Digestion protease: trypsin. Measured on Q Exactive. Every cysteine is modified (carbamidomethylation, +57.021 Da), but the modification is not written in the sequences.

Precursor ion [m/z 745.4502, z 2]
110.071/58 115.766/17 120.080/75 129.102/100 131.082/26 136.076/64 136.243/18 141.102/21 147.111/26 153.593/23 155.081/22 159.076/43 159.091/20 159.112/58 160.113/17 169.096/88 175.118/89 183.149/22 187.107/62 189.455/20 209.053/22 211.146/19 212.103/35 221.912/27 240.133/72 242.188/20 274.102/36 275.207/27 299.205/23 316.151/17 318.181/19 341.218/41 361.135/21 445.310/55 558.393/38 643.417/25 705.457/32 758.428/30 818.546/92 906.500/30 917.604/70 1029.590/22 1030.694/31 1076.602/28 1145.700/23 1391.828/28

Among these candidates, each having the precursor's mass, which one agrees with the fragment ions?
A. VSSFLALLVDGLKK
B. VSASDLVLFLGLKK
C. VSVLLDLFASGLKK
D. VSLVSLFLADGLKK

Option B.

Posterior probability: 99%
What each peak is: y1-H2O = 129.10, y7 = 818.55, b2-H2O = 169.10, imm(F) = 120.08, b3-H2O = 240.13, y8 = 917.60, b2 = 187.11, a2 = 159.11, y4 = 445.31, internal SA = 159.08, y5 = 558.39, internal ASD = 274.10, y6 = 705.46, y9 = 1030.69, y2 = 275.21, y1 = 147.11, internal SA-CO = 131.08, internal GLK = 299.21, y10 = 1145.70, internal SASD = 361.14, internal FLG = 318.18, internal SDL = 316.15